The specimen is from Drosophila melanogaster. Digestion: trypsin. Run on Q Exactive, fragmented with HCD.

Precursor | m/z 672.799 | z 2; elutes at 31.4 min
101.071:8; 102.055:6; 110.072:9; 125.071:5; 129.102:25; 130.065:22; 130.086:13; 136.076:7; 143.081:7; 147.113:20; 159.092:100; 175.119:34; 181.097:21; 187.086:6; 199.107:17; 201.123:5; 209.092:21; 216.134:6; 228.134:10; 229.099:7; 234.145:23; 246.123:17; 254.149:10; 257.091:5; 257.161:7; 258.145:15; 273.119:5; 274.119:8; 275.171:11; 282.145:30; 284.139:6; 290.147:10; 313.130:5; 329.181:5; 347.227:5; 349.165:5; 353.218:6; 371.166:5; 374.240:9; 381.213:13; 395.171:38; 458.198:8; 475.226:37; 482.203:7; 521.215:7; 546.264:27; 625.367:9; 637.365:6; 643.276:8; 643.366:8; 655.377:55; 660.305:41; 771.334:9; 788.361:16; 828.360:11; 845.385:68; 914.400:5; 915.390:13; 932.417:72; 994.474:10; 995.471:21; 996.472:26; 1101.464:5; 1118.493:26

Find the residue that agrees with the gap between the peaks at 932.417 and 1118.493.
The two peaks differ by 186.076; this matches tryptophan (W), residue mass 186.079.

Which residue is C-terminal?
The residue is arginine (R).

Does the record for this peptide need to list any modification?
No, there is none to report.

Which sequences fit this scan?
EPWSGQNAGQDR 0.99

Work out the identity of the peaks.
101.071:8 Imm-Q; 102.055:6 a1; 110.072:9 n/a; 125.071:5 n/a; 129.102:25 n/a; 130.065:22 n/a; 130.086:13 n/a; 136.076:7 n/a; 143.081:7 n/a; 147.113:20 n/a; 159.092:100 Imm-W; 175.119:34 y1; 181.097:21 n/a; 187.086:6 n/a; 199.107:17 a2; 201.123:5 n/a; 209.092:21 b2-H2O; 216.134:6 n/a; 228.134:10 n/a; 229.099:7 n/a; 234.145:23 n/a; 246.123:17 WS-CO internal; 254.149:10 n/a; 257.091:5 n/a; 257.161:7 n/a; 258.145:15 n/a; 273.119:5 y2-NH3; 274.119:8 WS internal; 275.171:11 n/a; 282.145:30 n/a; 284.139:6 PW internal; 290.147:10 y2; 313.130:5 n/a; 329.181:5 n/a; 347.227:5 n/a; 349.165:5 n/a; 353.218:6 n/a; 371.166:5 GQNA internal; 374.240:9 n/a; 381.213:13 n/a; 395.171:38 b3-H2O; 458.198:8 y4-NH3; 475.226:37 y4; 482.203:7 b4-H2O; 521.215:7 n/a; 546.264:27 y5; 625.367:9 n/a; 637.365:6 n/a; 643.276:8 y6-NH3; 643.366:8 n/a; 655.377:55 n/a; 660.305:41 y6; 771.334:9 y7-NH3; 788.361:16 y7; 828.360:11 y8-NH3; 845.385:68 y8; 914.400:5 y9-H2O; 915.390:13 y9-NH3; 932.417:72 y9; 994.474:10 n/a; 995.471:21 n/a; 996.472:26 n/a; 1101.464:5 y10-NH3; 1118.493:26 y10

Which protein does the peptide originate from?
Protein lingerer (lig, Q86S05), residues 204 to 215.